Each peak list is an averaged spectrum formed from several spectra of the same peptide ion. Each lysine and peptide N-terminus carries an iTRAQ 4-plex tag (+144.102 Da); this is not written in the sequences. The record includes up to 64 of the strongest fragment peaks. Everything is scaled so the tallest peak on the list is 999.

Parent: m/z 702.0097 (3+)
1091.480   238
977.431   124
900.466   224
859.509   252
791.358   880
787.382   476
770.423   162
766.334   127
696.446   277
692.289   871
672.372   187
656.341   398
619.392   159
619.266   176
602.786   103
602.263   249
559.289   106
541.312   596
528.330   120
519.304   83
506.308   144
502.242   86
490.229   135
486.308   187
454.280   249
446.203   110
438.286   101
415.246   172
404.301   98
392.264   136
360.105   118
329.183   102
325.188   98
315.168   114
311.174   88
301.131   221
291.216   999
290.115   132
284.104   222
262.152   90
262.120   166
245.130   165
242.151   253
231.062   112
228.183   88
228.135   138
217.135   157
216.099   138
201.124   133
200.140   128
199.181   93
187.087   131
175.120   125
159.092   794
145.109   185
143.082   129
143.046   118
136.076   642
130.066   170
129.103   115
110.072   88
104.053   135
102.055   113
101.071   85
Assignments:
y1: 291.216
b6: 791.358
b5: 692.289
imm. W: 159.092
imm. Y: 136.076
y3: 541.312
y5: 787.382
y4: 656.341
y2: 454.280
b8: 1091.480
y6: 900.466
int WN: 301.131
intact tag: 145.109
int LM: 245.130
int LM-CO: 217.135
int NL: 228.135
imm. M: 104.053
b3: 490.229
int NL-CO: 200.140
b7: 977.431
imm. E: 102.055
y3-H2O²⁺: 262.152
Best candidate: ESESDVWNLLMDSYK, 0.99
Intensity explained: 58% | Bonds covered: 11 of 14

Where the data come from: The sample under study is from Plasmodium falciparum. Method used for fragmentation: HCD.